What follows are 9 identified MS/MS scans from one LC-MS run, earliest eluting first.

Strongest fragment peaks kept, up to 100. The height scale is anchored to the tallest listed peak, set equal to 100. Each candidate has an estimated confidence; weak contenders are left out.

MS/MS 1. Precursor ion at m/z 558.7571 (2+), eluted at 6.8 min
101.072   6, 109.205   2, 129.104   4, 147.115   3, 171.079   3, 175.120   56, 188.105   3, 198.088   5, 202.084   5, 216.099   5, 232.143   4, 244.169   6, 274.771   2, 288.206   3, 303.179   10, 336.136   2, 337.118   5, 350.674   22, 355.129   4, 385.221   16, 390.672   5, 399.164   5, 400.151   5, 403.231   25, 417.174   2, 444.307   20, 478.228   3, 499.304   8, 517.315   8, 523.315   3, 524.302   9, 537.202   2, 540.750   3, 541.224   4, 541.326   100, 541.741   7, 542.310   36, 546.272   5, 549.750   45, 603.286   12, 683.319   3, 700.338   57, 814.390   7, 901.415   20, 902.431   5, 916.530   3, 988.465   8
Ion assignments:
* 175.120 = y1
* 303.179 = y2
* 603.286 = y5
* 700.338 = y6
* 350.674 = y6(2+)
* 814.390 = y7
* 901.415 = y8
* 216.099 = b2
* 417.174 = b4
* 683.319 = y6-NH3
* 198.088 = b2-H2O
* 399.164 = b4-H2O
* 400.151 = b4-NH3
* 101.072 = a1
* 188.105 = a2
* 549.750 = precursor-H2O(2+)
* 202.084 = int SN
Peptide call: QSSNPGNEQR
Chance of being right: 0.99
Other candidates: -
Calculated mass: 1115.4956 Da
Backbone bonds with an ion: 6 of 9
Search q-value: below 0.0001
Precursor neutral mass: 1115.500 Da
Order taken from the database: Q1-S2, G6-E8

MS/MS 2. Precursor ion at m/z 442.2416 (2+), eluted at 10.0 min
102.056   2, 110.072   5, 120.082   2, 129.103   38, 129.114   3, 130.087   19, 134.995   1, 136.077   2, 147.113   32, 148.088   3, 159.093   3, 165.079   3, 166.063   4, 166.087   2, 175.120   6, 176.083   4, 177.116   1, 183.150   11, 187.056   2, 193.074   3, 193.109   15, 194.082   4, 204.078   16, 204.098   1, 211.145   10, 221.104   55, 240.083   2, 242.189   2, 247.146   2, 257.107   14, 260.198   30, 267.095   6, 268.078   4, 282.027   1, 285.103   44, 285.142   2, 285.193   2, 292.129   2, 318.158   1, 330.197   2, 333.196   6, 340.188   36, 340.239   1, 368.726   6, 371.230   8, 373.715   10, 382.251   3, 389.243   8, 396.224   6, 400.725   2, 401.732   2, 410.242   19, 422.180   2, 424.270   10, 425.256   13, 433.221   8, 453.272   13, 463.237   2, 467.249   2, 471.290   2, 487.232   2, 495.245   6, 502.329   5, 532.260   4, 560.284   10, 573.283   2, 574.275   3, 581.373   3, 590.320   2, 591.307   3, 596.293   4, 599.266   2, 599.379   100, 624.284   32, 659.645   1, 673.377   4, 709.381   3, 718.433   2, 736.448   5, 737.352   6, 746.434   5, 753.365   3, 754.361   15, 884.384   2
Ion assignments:
* 147.113 = y1
* 260.198 = y2
* 389.243 = y3
* 502.329 = y4
* 599.379 = y5
* 736.448 = y6
* 368.726 = y6(2+)
* 285.103 = b2
* 495.245 = b4
* 624.284 = b5
* 737.352 = b6
* 129.103 = y1-H2O
* 130.087 = y1-NH3
* 242.189 = y2-H2O
* 371.230 = y3-H2O
* 581.373 = y5-H2O
* 718.433 = y6-H2O
* 221.104 = b2-CH4SO
* 267.095 = b2-H2O
* 318.158 = b3-CH4SO
* 560.284 = b5-CH4SO
* 257.107 = a2
* 467.249 = a4
* 596.293 = a5
* 410.242 = precursor-CH4SO(2+)
* 183.150 = int PI-CO
* 211.145 = int PI
* 340.188 = int PIE
* 453.272 = int PIEI
* 102.056 = imm E
* 110.072 = imm H
Peptide call: M[Oxidation]HPIEIK
Chance of being right: 0.99
Other candidates: -
Calculated mass: 882.4633 Da
Backbone bonds with an ion: 6 of 6
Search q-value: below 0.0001
Precursor neutral mass: 882.469 Da
Order taken from the database: none

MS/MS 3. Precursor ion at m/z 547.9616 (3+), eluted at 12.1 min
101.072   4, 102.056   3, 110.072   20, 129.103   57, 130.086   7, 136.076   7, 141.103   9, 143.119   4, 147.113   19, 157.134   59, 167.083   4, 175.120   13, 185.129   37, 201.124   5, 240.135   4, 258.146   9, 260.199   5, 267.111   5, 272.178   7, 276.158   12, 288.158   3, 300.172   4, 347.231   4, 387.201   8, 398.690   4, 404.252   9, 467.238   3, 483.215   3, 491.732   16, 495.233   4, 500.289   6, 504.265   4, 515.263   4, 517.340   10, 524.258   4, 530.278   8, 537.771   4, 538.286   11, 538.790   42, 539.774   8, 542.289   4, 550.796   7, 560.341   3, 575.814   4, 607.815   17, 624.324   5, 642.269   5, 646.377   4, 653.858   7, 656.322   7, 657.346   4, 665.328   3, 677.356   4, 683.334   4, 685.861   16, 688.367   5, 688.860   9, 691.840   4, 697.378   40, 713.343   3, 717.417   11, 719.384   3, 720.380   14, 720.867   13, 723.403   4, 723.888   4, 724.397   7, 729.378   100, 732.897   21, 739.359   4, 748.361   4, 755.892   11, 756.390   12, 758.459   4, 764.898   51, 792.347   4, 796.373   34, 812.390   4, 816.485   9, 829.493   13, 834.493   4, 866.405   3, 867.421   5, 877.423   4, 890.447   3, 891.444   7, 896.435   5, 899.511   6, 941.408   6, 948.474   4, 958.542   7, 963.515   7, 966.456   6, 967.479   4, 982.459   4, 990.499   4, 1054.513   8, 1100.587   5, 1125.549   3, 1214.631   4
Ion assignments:
* 147.113 = y1
* 276.158 = y2
* 404.252 = y3
* 517.340 = y4
* 646.377 = y5
* 717.417 = y6
* 816.485 = y7
* 963.515 = y8
* 1100.587 = y9
* 550.796 = y9(2+)
* 1214.631 = y10
* 607.815 = y10(2+)
* 657.346 = y11(2+)
* 685.861 = y12(2+)
* 729.378 = y13(2+)
* 764.898 = y14(2+)
* 185.129 = b2
* 542.289 = b6
* 1125.549 = b11
* 129.103 = y1-H2O
* 130.086 = y1-NH3
* 258.146 = y2-H2O
* 575.814 = y10-CH4SO(2+)
* 653.858 = y12-CH4SO(2+)
* 677.356 = y12-NH3(2+)
* 697.378 = y13-CH4SO(2+)
* 720.380 = y13-H2O(2+)
* 720.867 = y13-NH3(2+)
* 732.897 = y14-CH4SO(2+)
* 755.892 = y14-H2O(2+)
* 756.390 = y14-NH3(2+)
* 157.134 = a2
* 102.056 = imm E
* 110.072 = imm H
Peptide call: LASGVNHM[Oxidation]VAELKEK
Chance of being right: 0.99
Other candidates: -
Calculated mass: 1640.8556 Da
Backbone bonds with an ion: 14 of 14
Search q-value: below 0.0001
Precursor neutral mass: 1640.863 Da
Order taken from the database: none
Probable second peptide in the scan: LWGNTHPDR, 2+, precursor 548.27. Ions: y1 175.120, b2 300.172, y3 387.201, y4 524.258, y7 796.373, y8 982.459

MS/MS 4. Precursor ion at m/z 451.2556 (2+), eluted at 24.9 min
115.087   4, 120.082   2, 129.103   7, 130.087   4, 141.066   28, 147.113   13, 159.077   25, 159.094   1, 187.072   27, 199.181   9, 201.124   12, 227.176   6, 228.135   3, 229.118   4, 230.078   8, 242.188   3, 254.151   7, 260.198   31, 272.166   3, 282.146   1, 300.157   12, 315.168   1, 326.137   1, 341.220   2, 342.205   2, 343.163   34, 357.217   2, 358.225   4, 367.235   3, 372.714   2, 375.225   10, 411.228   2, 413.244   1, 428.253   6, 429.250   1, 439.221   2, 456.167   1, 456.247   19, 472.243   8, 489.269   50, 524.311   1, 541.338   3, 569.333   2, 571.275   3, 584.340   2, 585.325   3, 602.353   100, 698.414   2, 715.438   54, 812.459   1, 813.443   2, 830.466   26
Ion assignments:
* 147.113 = y1
* 260.198 = y2
* 375.225 = y3
* 489.269 = y4
* 602.353 = y5
* 715.438 = y6
* 358.225 = y6(2+)
* 830.466 = y7
* 187.072 = b2
* 300.157 = b3
* 413.244 = b4
* 129.103 = y1-H2O
* 130.087 = y1-NH3
* 242.188 = y2-H2O
* 357.217 = y3-H2O
* 472.243 = y4-NH3
* 584.340 = y5-H2O
* 585.325 = y5-NH3
* 698.414 = y6-NH3
* 812.459 = y7-H2O
* 813.443 = y7-NH3
* 282.146 = b3-H2O
* 159.077 = a2
* 199.181 = int IL-CO
* 201.124 = int DI-CO
* 227.176 = int IL
* 228.135 = int LN
* 229.118 = int DI
* 230.078 = int ND
* 341.220 = int ILN
* 342.205 = int DIL
* 343.163 = int LND
* 456.247 = int DILN
Peptide call: ADILNDIK
Chance of being right: 0.99
Other candidates: -
Calculated mass: 900.4916 Da
Backbone bonds with an ion: 7 of 7
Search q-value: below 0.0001
Precursor neutral mass: 900.497 Da
Order taken from the database: none

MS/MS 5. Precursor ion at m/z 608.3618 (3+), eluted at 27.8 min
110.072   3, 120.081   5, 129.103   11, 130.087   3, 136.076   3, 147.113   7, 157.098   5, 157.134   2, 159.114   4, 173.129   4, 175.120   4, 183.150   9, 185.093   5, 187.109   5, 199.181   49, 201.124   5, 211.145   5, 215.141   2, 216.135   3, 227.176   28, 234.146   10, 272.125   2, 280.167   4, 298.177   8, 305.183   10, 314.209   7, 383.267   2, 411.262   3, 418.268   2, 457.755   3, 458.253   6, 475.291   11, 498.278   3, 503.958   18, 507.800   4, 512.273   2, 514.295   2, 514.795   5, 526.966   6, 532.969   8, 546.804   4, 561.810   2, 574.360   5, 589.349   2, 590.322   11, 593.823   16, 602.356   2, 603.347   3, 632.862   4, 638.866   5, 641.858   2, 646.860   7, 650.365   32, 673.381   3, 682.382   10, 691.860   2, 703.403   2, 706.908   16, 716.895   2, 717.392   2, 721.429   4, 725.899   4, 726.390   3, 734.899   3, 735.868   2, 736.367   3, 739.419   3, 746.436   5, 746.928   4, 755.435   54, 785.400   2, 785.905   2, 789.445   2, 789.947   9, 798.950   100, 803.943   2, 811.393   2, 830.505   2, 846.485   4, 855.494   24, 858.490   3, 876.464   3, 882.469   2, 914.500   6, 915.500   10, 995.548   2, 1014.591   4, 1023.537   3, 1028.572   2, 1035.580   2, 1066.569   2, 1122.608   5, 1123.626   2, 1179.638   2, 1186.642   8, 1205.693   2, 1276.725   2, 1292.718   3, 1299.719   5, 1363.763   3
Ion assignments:
* 147.113 = y1
* 234.146 = y2
* 305.183 = y3
* 418.268 = y4
* 475.291 = y5
* 574.360 = y6
* 721.429 = y7
* 858.490 = y8
* 1014.591 = y9
* 507.800 = y9(2+)
* 1186.642 = y11
* 593.823 = y11(2+)
* 1299.719 = y12
* 650.365 = y12(2+)
* 706.908 = y13(2+)
* 755.435 = y14(2+)
* 503.958 = y14(3+)
* 798.950 = y15(2+)
* 532.969 = y15(3+)
* 855.494 = y16(2+)
* 227.176 = b2
* 314.209 = b3
* 411.262 = b4
* 703.403 = b13(2+)
* 129.103 = y1-H2O
* 130.087 = y1-NH3
* 216.135 = y2-H2O
* 201.124 = y4-NH3(2+)
* 641.858 = y12-NH3(2+)
* 746.436 = y14-H2O(2+)
* 746.928 = y14-NH3(2+)
* 789.947 = y15-H2O(2+)
* 846.485 = y16-H2O(2+)
* 199.181 = a2
* 383.267 = a4
* 602.356 = precursor-H2O(3+)
* 157.098 = int VG
* 183.150 = int PI-CO
* 185.093 = int SP
* 211.145 = int PI
* 280.167 = int LSP-H2O
* 298.177 = int LSP
* 110.072 = imm H
* 120.081 = imm F
Peptide call: ILSPIIGDRHFVGLASK
Chance of being right: 0.99
Other candidates: -
Calculated mass: 1822.0465 Da
Backbone bonds with an ion: 15 of 16
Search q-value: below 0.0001
Precursor neutral mass: 1822.064 Da
Order taken from the database: G7-D8

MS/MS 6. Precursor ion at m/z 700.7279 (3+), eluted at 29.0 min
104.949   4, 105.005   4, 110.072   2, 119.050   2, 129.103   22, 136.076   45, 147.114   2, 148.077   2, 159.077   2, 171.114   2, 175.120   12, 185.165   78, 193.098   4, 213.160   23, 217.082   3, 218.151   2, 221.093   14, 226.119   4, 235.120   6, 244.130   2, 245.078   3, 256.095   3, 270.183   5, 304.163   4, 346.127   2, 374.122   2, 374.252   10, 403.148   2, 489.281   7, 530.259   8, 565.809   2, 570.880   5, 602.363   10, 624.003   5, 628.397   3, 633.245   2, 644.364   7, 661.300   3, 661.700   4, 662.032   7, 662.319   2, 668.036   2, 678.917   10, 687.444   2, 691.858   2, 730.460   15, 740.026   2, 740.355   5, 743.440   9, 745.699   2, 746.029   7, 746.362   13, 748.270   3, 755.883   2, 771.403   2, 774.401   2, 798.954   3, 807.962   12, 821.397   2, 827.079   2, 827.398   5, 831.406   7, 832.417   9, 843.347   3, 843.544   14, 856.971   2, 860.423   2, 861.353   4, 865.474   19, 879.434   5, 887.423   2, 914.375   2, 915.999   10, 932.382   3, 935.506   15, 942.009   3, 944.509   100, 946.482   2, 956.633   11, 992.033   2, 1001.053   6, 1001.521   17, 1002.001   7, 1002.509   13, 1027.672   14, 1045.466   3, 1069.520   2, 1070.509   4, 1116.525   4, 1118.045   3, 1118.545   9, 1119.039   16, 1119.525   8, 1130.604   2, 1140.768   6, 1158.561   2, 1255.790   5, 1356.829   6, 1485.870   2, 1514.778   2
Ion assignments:
* 175.120 = y1
* 374.252 = y3
* 489.281 = y4
* 602.363 = y5
* 730.460 = y6
* 843.544 = y7
* 956.633 = y8
* 1027.672 = y9
* 570.880 = y10(2+)
* 1255.790 = y11
* 628.397 = y11(2+)
* 1356.829 = y12
* 678.917 = y12(2+)
* 1485.870 = y13
* 743.440 = y13(2+)
* 807.962 = y14(2+)
* 865.474 = y15(2+)
* 915.999 = y16(2+)
* 944.509 = y17(2+)
* 1001.053 = y18(2+)
* 213.160 = b2
* 270.183 = b3
* 798.954 = y14-H2O(2+)
* 935.506 = y17-H2O(2+)
* 185.165 = a2
* 159.077 = int GT
* 171.114 = int IG
* 217.082 = int TD
* 245.078 = int DE
* 346.127 = int TDE
* 374.122 = int DEE
* 403.148 = int GTDE
Peptide call: VIGTDEETDLALLKIDAKR
Chance of being right: 0.99
Other candidates: -
Calculated mass: 2099.1474 Da
Backbone bonds with an ion: 17 of 18
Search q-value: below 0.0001
Precursor neutral mass: 2099.162 Da
Order taken from the database: A17-K18
Probable second peptide in the scan: YGVGSVPHTQFDESYKGIGLMPEER, 4+, precursor 699.84. Ions: b2 221.093, y2 304.163, y4 530.259, y5 661.300, y7 831.406, y9 1001.521

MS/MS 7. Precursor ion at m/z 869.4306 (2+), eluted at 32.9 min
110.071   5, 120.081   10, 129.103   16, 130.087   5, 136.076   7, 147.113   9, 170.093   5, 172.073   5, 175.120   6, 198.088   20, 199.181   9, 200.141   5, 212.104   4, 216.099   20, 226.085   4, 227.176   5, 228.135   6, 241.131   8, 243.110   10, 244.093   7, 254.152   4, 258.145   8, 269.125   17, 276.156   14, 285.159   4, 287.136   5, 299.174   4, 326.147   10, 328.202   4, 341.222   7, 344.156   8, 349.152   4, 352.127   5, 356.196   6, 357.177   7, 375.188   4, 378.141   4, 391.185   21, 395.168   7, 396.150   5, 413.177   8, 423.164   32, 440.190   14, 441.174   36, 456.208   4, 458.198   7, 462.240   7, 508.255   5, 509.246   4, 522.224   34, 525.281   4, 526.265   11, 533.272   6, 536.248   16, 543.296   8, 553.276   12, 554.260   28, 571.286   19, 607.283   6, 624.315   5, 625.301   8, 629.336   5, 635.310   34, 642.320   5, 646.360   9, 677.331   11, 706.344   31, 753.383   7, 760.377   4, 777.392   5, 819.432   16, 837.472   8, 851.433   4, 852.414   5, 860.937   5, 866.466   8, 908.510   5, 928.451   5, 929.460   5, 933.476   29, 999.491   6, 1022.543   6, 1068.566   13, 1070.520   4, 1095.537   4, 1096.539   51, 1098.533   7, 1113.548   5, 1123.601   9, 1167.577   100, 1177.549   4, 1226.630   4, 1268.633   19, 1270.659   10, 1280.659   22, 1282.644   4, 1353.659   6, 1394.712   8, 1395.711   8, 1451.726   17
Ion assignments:
* 147.113 = y1
* 276.156 = y2
* 391.185 = y3
* 522.224 = y4
* 635.310 = y5
* 706.344 = y6
* 819.432 = y7
* 933.476 = y8
* 1096.539 = y9
* 1167.577 = y10
* 1280.659 = y11
* 1394.712 = y12
* 1451.726 = y13
* 216.099 = b3
* 287.136 = b4
* 344.156 = b5
* 458.198 = b6
* 571.286 = b7
* 642.320 = b8
* 129.103 = y1-H2O
* 130.087 = y1-NH3
* 258.145 = y2-H2O
* 198.088 = b3-H2O
* 269.125 = b4-H2O
* 326.147 = b5-H2O
* 440.190 = b6-H2O
* 441.174 = b6-NH3
* 553.276 = b7-H2O
* 554.260 = b7-NH3
* 624.315 = b8-H2O
* 625.301 = b8-NH3
* 172.073 = int GN
* 200.141 = int NI-CO
* 228.135 = int NI
* 243.110 = int AGN
* 285.159 = int GNI
* 299.174 = int NIA
* 349.152 = int AYN
* 356.196 = int AGNI
* 462.240 = int NIAY
* 136.076 = imm Y
* 1395.711 = y12 isotope
Peptide call: GGTAGNIAYNLALMDEK
Chance of being right: 0.99
Other candidates: -
Calculated mass: 1736.8403 Da
Backbone bonds with an ion: 14 of 16
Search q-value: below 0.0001
Precursor neutral mass: 1736.847 Da
Order taken from the database: G1-T3
Probable second peptide in the scan: IINEPTAASLAYGFDR, 2+, precursor 869.45. Ions: y1 175.120, b2 227.176, b3 341.222, y8 928.451, y9 999.491, y12 1268.633

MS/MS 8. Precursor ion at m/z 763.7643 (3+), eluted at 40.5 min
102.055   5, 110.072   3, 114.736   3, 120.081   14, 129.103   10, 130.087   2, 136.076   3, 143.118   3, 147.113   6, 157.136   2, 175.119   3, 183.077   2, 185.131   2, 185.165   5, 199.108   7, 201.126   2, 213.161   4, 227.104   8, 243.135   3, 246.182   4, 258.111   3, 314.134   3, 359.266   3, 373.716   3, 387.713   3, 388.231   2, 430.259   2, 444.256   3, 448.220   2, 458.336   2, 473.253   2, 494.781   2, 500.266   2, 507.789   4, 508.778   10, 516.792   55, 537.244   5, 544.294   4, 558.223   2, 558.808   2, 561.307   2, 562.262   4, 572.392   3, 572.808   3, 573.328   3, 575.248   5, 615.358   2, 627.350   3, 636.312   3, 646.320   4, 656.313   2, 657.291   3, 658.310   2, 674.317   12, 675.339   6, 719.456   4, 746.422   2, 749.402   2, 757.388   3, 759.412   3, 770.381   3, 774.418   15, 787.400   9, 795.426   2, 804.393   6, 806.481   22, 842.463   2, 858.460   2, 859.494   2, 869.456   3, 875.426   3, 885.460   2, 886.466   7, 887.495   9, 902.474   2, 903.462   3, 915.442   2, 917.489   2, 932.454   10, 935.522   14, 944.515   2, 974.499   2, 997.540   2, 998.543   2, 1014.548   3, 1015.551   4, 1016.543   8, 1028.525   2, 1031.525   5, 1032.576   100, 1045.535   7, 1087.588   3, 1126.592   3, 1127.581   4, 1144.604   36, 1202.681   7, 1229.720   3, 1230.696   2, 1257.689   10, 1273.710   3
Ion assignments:
* 147.113 = y1
* 246.182 = y2
* 359.266 = y3
* 458.336 = y4
* 806.481 = y7
* 935.522 = y8
* 1032.576 = y9
* 516.792 = y9(2+)
* 1202.681 = y11
* 1273.710 = y12
* 213.161 = b2
* 627.350 = b6
* 774.418 = b7
* 387.713 = b7(2+)
* 887.495 = b8
* 444.256 = b8(2+)
* 1016.543 = b9
* 508.778 = b9(2+)
* 1087.588 = b10
* 544.294 = b10(2+)
* 1144.604 = b11
* 572.808 = b11(2+)
* 1257.689 = b12
* 129.103 = y1-H2O
* 130.087 = y1-NH3
* 1015.551 = y9-NH3
* 507.789 = y9-H2O(2+)
* 757.388 = b7-NH3
* 998.543 = b9-H2O
* 500.266 = b9-NH3(2+)
* 1126.592 = b11-H2O
* 1127.581 = b11-NH3
* 185.165 = a2
* 746.422 = a7
* 199.108 = int PE-CO
* 227.104 = int PE
* 243.135 = int LE
* 258.111 = int EAG
* 314.134 = int PES
* 448.220 = int SFNV
* 575.248 = int PESFN
* 674.317 = int PESFNV
* 102.055 = imm E
* 120.081 = imm F
Peptide call: IVKGDNFLEAGLPESFNVLVK
Chance of being right: 0.90
Other candidates: -
Calculated mass: 2288.2416 Da
Backbone bonds with an ion: 14 of 20
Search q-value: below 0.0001
Precursor neutral mass: 2288.271 Da
Order taken from the database: I1-V2, K3-N6, S15-N17

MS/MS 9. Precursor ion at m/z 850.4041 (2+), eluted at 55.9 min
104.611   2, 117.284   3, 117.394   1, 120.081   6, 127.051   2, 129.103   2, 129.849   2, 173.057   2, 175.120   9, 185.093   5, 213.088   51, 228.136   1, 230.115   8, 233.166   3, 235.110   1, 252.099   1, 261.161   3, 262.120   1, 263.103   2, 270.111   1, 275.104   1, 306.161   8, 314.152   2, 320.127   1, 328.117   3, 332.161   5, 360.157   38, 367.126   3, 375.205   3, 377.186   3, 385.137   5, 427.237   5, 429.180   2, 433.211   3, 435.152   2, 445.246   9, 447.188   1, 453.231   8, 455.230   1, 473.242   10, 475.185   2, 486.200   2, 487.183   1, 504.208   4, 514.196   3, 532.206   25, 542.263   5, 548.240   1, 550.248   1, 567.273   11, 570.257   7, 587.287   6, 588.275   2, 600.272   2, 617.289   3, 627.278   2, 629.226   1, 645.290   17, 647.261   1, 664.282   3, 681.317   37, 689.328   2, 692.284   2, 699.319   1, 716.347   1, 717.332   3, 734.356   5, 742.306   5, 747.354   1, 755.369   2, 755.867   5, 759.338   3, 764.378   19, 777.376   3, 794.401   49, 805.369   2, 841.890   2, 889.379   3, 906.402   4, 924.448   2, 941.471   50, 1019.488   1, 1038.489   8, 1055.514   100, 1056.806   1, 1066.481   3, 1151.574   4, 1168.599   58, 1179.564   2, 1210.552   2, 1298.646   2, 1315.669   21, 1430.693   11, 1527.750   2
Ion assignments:
* 175.120 = y1
* 306.161 = y2
* 453.231 = y3
* 567.273 = y4
* 681.317 = y5
* 794.401 = y6
* 941.471 = y7
* 1055.514 = y8
* 1168.599 = y9
* 1315.669 = y10
* 1430.693 = y11
* 1527.750 = y12
* 764.378 = y12(2+)
* 173.057 = b2
* 270.111 = b3
* 385.137 = b4
* 532.206 = b5
* 645.290 = b6
* 759.338 = b7
* 906.402 = b8
* 1019.488 = b9
* 550.248 = y4-NH3
* 777.376 = y6-NH3
* 924.448 = y7-NH3
* 1038.489 = y8-NH3
* 1151.574 = y9-NH3
* 1298.646 = y10-NH3
* 755.369 = y12-H2O(2+)
* 755.867 = y12-NH3(2+)
* 252.099 = b3-H2O
* 367.126 = b4-H2O
* 514.196 = b5-H2O
* 627.278 = b6-H2O
* 742.306 = b7-NH3
* 889.379 = b8-NH3
* 504.208 = a5
* 841.890 = precursor-NH3(2+)
* 185.093 = int DP-CO
* 213.088 = int DP
* 228.136 = int LN
* 233.166 = int FL-CO
* 235.110 = int DF-CO
* 261.161 = int FL
* 262.120 = int NF
* 263.103 = int DF
* 328.117 = int DPD
* 360.157 = int PDF
* 375.205 = int FLN
* 473.242 = int PDFL
* 475.185 = int DPDF
* 587.287 = int PDFLN
* 734.356 = int PDFLNF
* 120.081 = imm F
Peptide call: GDPDFLNFLNNFMR
Chance of being right: 0.99
Other candidates: -
Calculated mass: 1698.7824 Da
Backbone bonds with an ion: 12 of 13
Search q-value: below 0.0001
Precursor neutral mass: 1698.794 Da
Order taken from the database: G1-D2

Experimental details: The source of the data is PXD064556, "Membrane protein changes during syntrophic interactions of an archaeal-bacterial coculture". The study's record names Nitratidesulfovibrio vulgaris str. Hildenborough and Methanococcus maripaludis S2. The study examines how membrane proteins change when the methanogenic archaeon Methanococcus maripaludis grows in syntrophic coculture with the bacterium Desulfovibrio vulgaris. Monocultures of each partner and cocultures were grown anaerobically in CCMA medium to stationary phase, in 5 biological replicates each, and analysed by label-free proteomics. Digestion protease: trypsin. Instrument: Orbitrap Exploris 480, HCD.